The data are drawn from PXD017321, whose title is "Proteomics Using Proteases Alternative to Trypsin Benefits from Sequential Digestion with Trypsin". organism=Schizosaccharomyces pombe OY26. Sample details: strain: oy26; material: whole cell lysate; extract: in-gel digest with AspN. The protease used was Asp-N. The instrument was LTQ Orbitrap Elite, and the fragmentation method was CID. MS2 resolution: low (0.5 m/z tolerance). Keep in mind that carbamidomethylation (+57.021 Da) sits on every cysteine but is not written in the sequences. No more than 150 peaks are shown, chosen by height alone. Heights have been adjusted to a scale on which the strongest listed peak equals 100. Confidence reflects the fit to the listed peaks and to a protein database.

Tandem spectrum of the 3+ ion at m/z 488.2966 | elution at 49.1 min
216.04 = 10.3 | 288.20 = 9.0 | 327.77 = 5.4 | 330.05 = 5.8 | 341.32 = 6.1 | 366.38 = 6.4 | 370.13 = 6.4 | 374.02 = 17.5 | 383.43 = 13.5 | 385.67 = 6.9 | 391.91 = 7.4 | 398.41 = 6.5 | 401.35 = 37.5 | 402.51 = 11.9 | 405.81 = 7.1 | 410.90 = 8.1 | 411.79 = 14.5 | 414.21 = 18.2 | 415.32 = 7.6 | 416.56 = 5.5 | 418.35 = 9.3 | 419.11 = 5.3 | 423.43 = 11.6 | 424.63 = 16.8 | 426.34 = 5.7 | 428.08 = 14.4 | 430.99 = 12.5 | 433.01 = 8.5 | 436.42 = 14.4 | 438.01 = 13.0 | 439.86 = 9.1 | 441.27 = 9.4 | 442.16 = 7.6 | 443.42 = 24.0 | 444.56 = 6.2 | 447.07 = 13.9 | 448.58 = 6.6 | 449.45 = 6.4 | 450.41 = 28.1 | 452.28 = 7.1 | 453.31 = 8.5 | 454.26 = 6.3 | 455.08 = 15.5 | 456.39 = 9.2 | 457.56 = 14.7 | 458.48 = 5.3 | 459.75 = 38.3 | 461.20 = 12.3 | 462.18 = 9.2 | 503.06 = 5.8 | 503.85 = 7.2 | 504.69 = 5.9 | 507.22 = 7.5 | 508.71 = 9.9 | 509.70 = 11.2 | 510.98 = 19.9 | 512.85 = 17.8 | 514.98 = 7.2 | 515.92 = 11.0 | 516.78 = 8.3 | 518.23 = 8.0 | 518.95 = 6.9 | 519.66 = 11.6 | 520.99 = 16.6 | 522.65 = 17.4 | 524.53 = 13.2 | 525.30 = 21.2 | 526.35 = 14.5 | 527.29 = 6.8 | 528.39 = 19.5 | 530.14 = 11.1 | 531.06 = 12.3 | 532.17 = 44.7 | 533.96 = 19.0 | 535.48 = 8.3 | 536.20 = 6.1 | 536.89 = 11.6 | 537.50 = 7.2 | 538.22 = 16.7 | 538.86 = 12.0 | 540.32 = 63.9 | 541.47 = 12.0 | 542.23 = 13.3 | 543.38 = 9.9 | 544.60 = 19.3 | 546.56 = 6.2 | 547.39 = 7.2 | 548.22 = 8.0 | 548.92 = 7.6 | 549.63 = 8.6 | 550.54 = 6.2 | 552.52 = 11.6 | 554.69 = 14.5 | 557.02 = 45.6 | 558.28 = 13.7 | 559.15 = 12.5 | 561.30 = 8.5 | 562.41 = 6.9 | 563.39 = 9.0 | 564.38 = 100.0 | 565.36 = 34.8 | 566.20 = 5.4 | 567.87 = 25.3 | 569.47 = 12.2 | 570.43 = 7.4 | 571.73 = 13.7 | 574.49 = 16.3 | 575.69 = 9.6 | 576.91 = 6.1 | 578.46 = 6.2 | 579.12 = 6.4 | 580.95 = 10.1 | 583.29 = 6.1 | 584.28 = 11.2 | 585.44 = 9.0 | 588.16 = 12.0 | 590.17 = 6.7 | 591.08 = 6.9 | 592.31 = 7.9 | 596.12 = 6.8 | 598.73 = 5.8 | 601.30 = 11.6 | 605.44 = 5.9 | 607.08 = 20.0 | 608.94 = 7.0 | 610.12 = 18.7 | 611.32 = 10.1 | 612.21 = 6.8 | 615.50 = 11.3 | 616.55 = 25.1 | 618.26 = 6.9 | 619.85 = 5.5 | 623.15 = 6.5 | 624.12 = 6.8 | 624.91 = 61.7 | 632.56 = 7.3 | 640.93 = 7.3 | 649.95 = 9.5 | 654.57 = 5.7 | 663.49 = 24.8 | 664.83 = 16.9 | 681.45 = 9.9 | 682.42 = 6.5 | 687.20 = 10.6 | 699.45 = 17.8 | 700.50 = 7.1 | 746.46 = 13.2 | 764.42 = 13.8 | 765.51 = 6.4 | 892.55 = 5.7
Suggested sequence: TNNLKKTVYLIR
Est. probability: 99%
Calculated mass: 1461.8667 Da
Precursor error: +0.8 ppm
Explained intensity: 19%
Backbone bonds with an ion: 7 of 11
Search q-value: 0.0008
Protein match: Probable phosphatase SPAC5H10.03 (SPAC5H10.03, Q09676)
Protein positions: 2-13
Taxon: Schizosaccharomyces pombe
Measured neutral mass: 1461.868 Da
Termini: one end was not made by the enzyme
Peak identities: y2 at 288.20, y3 at 401.35, y4 at 564.38, y5 at 663.49, y7 at 892.55, y7^2+ at 447.07, y8^2+ at 510.98, b6 at 699.45, b8^2+ at 450.41, b9^2+ at 532.17, y11^2+ or b6-H2O at 681.45, y3 isotope at 402.51, y4 isotope at 565.36, b6 isotope at 700.50